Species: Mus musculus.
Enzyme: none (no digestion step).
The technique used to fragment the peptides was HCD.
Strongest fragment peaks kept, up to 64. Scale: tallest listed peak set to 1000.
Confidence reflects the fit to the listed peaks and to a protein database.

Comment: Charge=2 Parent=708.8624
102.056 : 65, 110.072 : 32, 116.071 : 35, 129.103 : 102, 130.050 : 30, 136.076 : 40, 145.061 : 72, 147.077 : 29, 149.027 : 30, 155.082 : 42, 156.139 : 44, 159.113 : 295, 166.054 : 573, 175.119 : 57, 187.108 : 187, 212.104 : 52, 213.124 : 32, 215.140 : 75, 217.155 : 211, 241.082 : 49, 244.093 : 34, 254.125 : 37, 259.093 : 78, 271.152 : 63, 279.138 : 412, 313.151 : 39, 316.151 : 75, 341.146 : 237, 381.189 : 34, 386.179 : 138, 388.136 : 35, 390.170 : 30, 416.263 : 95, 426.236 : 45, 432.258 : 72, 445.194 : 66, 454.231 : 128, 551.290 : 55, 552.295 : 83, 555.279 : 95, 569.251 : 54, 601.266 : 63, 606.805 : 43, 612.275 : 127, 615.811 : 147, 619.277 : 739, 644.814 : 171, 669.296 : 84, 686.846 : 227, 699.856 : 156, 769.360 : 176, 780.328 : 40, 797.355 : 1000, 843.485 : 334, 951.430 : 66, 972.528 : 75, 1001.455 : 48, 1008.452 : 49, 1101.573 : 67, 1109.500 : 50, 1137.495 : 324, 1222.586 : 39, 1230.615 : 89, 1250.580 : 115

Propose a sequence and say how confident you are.
SVEEEPWKREK
Confidence in the match: firm
Other possibilities: none

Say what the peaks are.
432.258  y3+
843.485  y6+
972.528  y7+
1101.573  y8+
551.290  y8++
1230.615  y9+
615.811  y9++
187.108  b2+
316.151  b3+
445.194  b4+
129.103  y1-H2O+
606.805  y9-H2O++
159.113  a2+
699.856  prec-H2O++
388.136  int. EEE
102.056  E immonium
Probably co-isolated: NRDPEGQPGGELM[+15.9949] (2+), giving y1+ 166.054, b2+ 271.152, y2+ 279.138, b3+ 386.179, b5+ 612.275, y6+ 619.277, b6+ 669.296, b7+ 797.355, b9+ 951.430, b10+ 1008.452, b11+ 1137.495, b12+ 1250.580